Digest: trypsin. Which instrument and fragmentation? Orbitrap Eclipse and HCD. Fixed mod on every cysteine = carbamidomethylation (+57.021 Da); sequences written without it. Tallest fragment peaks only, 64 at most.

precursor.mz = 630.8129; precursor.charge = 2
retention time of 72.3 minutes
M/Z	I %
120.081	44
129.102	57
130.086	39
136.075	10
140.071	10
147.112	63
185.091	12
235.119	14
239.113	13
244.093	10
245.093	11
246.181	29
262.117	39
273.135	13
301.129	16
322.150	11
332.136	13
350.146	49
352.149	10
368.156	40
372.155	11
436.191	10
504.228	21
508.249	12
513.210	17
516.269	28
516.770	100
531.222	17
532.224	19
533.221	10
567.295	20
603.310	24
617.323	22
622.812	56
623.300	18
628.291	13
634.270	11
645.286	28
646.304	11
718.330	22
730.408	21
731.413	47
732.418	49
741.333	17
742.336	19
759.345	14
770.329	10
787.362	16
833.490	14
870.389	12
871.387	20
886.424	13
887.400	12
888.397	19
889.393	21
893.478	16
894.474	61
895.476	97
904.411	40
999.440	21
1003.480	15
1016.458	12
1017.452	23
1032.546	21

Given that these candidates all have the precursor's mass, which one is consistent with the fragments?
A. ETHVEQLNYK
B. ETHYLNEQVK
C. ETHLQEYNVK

Option B. b and y ions matched to peaks: 3 for A, 8 for B and 4 for C.

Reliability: 99%
Assignments:
129.102 → y(1)-H2O
130.086 → y(1)-NH3
136.075 → Imm-Y
147.112 → y(1)
246.181 → y(2)
350.146 → b(3)-H2O
368.156 → b(3)
513.210 → b(4)-H2O
531.222 → b(4)
617.323 → y(5)
730.408 → y(6)
887.400 → b(7)
893.478 → y(7)